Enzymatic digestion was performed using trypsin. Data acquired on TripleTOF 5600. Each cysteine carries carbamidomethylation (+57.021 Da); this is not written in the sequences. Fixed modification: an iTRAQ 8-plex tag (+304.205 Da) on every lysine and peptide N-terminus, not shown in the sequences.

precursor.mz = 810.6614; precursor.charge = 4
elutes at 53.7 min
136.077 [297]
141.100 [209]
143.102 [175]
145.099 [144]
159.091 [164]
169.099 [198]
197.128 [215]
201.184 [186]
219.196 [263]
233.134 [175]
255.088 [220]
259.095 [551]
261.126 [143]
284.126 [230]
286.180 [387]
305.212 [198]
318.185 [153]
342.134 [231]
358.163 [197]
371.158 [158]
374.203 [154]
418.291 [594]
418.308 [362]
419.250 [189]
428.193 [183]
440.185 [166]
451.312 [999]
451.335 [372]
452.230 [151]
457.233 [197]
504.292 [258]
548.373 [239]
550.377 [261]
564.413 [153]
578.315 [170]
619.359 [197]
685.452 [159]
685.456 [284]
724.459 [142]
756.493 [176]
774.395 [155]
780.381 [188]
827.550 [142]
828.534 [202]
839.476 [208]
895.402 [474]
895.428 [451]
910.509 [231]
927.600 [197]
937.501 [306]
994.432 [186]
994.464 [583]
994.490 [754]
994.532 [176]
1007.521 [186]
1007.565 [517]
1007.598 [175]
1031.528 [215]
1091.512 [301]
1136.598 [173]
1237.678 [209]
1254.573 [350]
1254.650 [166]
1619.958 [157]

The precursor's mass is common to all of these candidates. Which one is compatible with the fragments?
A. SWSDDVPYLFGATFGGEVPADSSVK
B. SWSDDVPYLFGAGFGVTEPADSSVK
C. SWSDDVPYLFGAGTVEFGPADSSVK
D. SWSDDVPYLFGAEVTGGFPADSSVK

The peptide is SWSDDVPYLFGAGFGVTEPADSSVK (B).

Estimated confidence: almost certain
Annotated peaks:
451.312	y1
994.490	b6
1007.565	y7
895.402	b5
1254.573	b8
1091.512	b7
136.077	immonium Y
550.377	y2
504.292	y7 2+
910.509	y6
1237.678	y9
839.476	y5
305.212	cleaved tag
780.381	b4
1136.598	y8
578.315	b2
159.091	immonium W
374.203	int(PYL)
724.459	y4